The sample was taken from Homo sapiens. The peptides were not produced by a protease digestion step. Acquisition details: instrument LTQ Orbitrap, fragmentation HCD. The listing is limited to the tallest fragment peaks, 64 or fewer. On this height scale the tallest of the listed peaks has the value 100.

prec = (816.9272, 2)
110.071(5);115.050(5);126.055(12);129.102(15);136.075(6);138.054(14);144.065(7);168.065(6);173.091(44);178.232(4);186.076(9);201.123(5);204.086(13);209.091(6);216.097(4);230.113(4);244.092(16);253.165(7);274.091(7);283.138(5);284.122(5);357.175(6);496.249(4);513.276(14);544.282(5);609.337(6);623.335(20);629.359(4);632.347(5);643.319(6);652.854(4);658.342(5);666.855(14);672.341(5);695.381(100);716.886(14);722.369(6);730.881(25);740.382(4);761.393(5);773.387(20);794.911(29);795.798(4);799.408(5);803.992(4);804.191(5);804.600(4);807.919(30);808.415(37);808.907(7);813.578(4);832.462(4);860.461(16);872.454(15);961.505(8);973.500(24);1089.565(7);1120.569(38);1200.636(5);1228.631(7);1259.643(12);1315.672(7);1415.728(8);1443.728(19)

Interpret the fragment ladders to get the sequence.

A precursor at m/z 816.9272 with charge 2+ means a neutral mass of 1631.840 Da.

With water plus a proton (19.018) as the starting point, the y ladder from the C-terminus reads:
y2 173.091: +154.073 = a mass that would fit G + P
y(n) 544.282: +371.191 = residues left unassigned
y(n) 672.341: +128.059 = Q
y(n) 773.387: +101.046 = T
y(n) 872.454: +99.067 = V
y(n) 973.500: +101.046 = T
y(n) 1120.569: +147.069 = F
Subtracting the last y ion from MH+: 512.28 = residues left unassigned

Starting from a proton (1.007), the b series reads from the N-terminus:
b(n) 115.050: +114.043 = perhaps N, or G + G
b(n) 244.092: +129.042 = E
b(n) 357.175: +113.083 = L/I
b(n) 513.276: +156.101 = R
b(n) 761.393: +248.117 = a mass that would fit F + T
b(n) 860.461: +99.068 = V
b(n) 961.505: +101.044 = T
b(n) 1089.565: +128.060 = Q

These singly charged ions give only part of the sequence: [gap 114.043]ELRFTVTQ[gap 371.191][gap 154.073]. Mass does not tell L from I, so L stands for either.

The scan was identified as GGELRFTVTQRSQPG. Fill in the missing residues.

The gap of 114.043 is GG, calculated 114.043.
The gap of 371.191 is RSQ, calculated 371.192.
The gap of 154.073 is PG, calculated 154.074.
Peptide mass: 1631.838 Da (calculated).

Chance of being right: 0.99
Fragment ions:
| m/z | ion |
|---|---|
| 115.050 | b2+ |
| 173.091 | y2+ |
| 201.123 | internal TV |
| 216.097 | a3+ |
| 230.113 | internal TQ |
| 244.092 | b3+ |
| 283.138 | y3-H2O+ |
| 284.122 | y3-NH3+ |
| 357.175 | b4+ |
| 496.249 | b5-NH3+ |
| 513.276 | b5+ |
| 544.282 | y5+ |
| 623.335 | b11++ |
| 643.319 | b6-NH3+ |
| 658.342 | b12-NH3++ |
| 666.855 | b12++ |
| 672.341 | y6+ |
| 695.381 | y12++ |
| 722.369 | b13-NH3++ |
| 730.881 | b13++ |
| 761.393 | b7+ |
| 773.387 | y7+ |
| 807.919 | p-H2O++ |
| 808.415 | p-NH3++ |
| 832.462 | a8+ |
| 860.461 | b8+ |
| 872.454 | y8+ |
| 961.505 | b9+ |
| 973.500 | y9+ |
| 1089.565 | b10+ |
| 1120.569 | y10+ |
| 1228.631 | b11-NH3+ |
| 1259.643 | y11-NH3+ |
| 1315.672 | b12-NH3+ |
| 1443.728 | b13-NH3+ |